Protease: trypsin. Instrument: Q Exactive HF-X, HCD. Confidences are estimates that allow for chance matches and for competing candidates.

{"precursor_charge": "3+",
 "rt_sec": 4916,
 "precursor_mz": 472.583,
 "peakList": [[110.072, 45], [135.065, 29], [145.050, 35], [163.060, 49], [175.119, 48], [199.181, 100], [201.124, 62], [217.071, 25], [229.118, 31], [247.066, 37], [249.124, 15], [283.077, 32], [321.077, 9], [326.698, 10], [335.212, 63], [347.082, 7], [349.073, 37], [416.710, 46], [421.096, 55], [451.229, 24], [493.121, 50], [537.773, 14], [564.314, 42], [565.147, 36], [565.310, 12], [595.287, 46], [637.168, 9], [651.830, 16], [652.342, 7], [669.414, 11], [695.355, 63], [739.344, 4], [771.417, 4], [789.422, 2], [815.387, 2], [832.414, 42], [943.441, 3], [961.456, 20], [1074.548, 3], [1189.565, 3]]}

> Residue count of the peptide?
11 amino acid residues.

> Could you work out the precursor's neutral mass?
1414.727 Da [(m/z − 1.00728) × 3].

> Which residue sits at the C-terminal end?
The residue is arginine (R).

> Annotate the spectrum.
{"y1": 175.12, "y3": 451.23, "y4": 564.31, "y5": 695.36, "y6": 832.41, "y6^2": 416.71, "y7": 961.46, "y8": 1074.55, "y8^2": 537.77, "y9": 1189.57, "y9^2": 595.29, "y10^2": 651.83, "y6-NH3": 815.39, "y7-H2O": 943.44, "a2": 199.18, "internal-ID-CO": 201.12, "internal-ID": 229.12, "Imm-H": 110.07}

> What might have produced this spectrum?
{"LIDLEHMLFER": 0.99}

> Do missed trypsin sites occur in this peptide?
Missed sites: 0.

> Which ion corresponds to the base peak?
m/z 199.181 is identified as a2, representing the first 2 residues (LI), charge 1+, minus CO.